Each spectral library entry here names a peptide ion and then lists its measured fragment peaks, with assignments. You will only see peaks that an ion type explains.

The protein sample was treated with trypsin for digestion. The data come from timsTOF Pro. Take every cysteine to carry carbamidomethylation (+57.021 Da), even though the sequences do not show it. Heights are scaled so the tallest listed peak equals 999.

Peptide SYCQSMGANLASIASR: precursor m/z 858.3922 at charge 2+
262.147	112	y2
289.094	180	int. CQ
333.188	203	y3
376.125	127	int. CQS
383.135	58	a3
407.234	52	y8-H2O++
411.130	276	b3
446.263	57	y4
507.167	92	int. CQSM
521.179	51	b4-H2O
533.301	494	y5
539.187	96	b4
604.337	511	y6
608.208	207	b5-H2O
626.220	288	b5
644.328	83	y13-H2O++
717.426	330	y7
757.266	123	b6
831.465	580	y8
867.302	78	b8-H2O
902.499	275	y9
959.522	999	y10
1090.565	745	y11
1177.596	724	y12
1305.646	125	y13
1447.664	525	y14-H2O
1465.685	850	y14
1715.771	456	prec
Certainty: 0.99

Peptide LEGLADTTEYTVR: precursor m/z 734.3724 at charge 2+
243.133	42	b2
265.116	32	int. YT
300.153	158	b3
375.237	40	y3
538.298	163	y4
599.295	37	b6
667.337	33	y5
682.335	65	b7-H2O
768.384	180	y6
851.434	46	y7-H2O
869.436	333	y7
967.446	122	y8-NH3
984.461	658	y8
1037.495	74	y9-H2O
1055.497	999	y9
1168.584	35	y10
1225.607	363	y11
1354.659	158	y12
Certainty: 0.99

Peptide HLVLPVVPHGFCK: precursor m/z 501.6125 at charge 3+
223.154	43	a2
235.117	125	int. PH
251.147	254	b2
289.130	53	y2-H2O
290.114	82	y2-NH3
307.139	122	y2
332.207	71	b3-H2O
342.157	102	int. HGF
350.217	370	b3
435.307	151	a4
439.208	107	int. PHGF
445.297	45	b4-H2O
454.209	60	y3
463.300	999	b4
487.791	48	b9-H2O++
511.232	440	y4
599.238	50	int. PHGFC
631.424	63	a6
648.291	500	y5
659.419	67	b6
745.344	623	y6
758.490	47	b7
844.409	55	y7
Certainty: 0.99

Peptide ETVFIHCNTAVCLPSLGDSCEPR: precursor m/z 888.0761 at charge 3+
330.163	13	b3
355.197	12	int. PSLG
467.207	15	y8++
561.240	23	y4
627.798	15	b11-H2O++
628.294	27	b11-NH3++
648.276	15	y5
763.304	59	y6
820.323	264	y7
933.411	51	y8
1020.439	48	y9
1084.488	41	b9-H2O
1099.478	18	y10-H2O
1102.494	39	b9
1117.489	999	y10
1145.540	38	a10
1155.523	93	b10-H2O
1173.531	141	b10
1230.573	85	y11
1244.597	25	a11
1272.603	230	b11
1390.611	15	y12
1404.635	45	a12
1414.614	73	b12-H2O
1432.630	228	b12
1517.724	41	a13
1527.700	48	b13-H2O
1545.719	179	b13
1711.787	27	b15-H2O
1729.799	38	b15
1824.870	31	b16-H2O
Certainty: 0.99